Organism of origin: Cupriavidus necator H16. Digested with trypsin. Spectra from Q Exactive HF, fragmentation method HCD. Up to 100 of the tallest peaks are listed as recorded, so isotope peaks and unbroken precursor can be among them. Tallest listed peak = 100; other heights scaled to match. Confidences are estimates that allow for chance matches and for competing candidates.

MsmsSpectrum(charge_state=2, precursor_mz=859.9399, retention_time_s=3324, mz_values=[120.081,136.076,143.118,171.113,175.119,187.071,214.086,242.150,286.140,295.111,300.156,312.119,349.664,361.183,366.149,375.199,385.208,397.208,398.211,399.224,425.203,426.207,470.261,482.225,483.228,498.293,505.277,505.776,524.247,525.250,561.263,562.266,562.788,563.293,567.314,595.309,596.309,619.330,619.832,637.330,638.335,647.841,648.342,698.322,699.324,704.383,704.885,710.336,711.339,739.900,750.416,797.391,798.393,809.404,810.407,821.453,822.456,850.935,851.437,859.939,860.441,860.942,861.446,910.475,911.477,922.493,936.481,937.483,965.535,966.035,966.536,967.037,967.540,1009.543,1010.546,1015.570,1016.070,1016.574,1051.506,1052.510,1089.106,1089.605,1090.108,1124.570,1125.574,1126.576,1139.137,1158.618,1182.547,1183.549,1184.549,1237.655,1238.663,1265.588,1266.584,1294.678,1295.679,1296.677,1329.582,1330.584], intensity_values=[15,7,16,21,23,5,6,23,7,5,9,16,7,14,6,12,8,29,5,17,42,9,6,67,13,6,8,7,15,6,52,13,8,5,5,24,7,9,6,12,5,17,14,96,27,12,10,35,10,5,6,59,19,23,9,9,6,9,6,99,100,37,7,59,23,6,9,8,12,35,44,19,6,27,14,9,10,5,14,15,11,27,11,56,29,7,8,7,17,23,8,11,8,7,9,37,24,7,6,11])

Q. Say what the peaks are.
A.
mz,ion
175.119,y1
375.199,y3
561.263,y5
698.322,y6
797.391,y7
910.475,y8
1009.543,y9
505.277,y9 2+
1124.570,y10
562.788,y10 2+
1237.655,y11
619.330,y11 2+
1294.678,y12
647.841,y12 2+
704.383,y13 2+
739.900,y14 2+
312.119,b3
425.203,b4
482.225,b5
595.309,b6
710.336,b7
809.404,b8
922.493,b9
1158.618,b11
397.208,a4
567.314,a6
850.935,precursor-H2O 2+
859.939,precursor 2+
187.071,int(GE)
286.140,int(GLD)
385.208,int(GLDV)
399.224,int(LGLD)
398.211,a4 iso1
426.207,b4 iso1
483.228,b5 iso1
505.776,y9 2+ iso1
562.266,y5 iso1
563.293,y10 2+ iso1
596.309,b6 iso1
619.832,y11 2+ iso1
648.342,y12 2+ iso1
699.324,y6 iso1
704.885,y13 2+ iso1
711.339,b7 iso1
798.393,y7 iso1
810.407,b8 iso1
851.437,precursor-H2O 2+ iso1
860.441,precursor 2+ iso1
860.942,precursor 2+ iso2
861.446,precursor 2+ iso3
911.477,y8 iso1
1010.546,y9 iso1
1125.574,y10 iso1
1126.576,y10 iso2
1238.663,y11 iso1
1295.679,y12 iso1
1296.677,y12 iso2

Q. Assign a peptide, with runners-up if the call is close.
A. (pyro)-QEALGLDVLVHGEAER, probability 99%
Likely co-fragmented peptide: AVAFM(ox)MDDALLYGER (2+, m/z 859.40): b2 171.113, b3 242.150, y3 361.183, y4 524.247, y5 637.330, y6 750.416, y7 821.453, y8 936.481, y9 1051.506, y10 1182.547, y11 1329.582